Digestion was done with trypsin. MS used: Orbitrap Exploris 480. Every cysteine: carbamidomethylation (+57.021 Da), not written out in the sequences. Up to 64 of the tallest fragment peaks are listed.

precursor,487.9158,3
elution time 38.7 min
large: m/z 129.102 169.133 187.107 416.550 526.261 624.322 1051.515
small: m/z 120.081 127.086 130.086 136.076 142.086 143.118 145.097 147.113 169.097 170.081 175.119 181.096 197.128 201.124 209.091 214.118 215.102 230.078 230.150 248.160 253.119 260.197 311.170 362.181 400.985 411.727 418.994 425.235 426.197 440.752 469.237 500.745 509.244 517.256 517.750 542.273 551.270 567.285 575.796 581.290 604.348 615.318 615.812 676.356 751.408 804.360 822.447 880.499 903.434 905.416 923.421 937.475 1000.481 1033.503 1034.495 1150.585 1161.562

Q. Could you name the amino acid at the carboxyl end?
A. K (lysine).

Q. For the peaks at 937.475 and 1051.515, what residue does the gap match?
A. The difference is 114.040, which corresponds to asparagine (N), residue mass 114.043.

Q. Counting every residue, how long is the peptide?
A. Residues: 13.

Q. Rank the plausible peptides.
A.
* DVPVNDAFRAETK [0.99]

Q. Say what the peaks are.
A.
147.11  y1
248.16  y2
751.41  y6
822.45  y7
411.73  y7²⁺
937.48  y8
469.24  y8²⁺
1051.52  y9
526.26  y9²⁺
1150.59  y10
575.80  y10²⁺
624.32  y11²⁺
416.55  y11³⁺
215.10  b2
129.10  y1-H2O
130.09  y1-NH3
230.15  y2-H2O
1033.50  y9-H2O
1034.50  y9-NH3
517.26  y9-H2O²⁺
517.75  y9-NH3²⁺
567.29  y10-NH3²⁺
615.32  y11-H2O²⁺
615.81  y11-NH3²⁺
187.11  a2
169.13  int(VP-CO)
197.13  int(VP)
214.12  int(VN)
230.08  int(ND)
311.17  int(PVN)
426.20  int(PVND)
120.08  imm F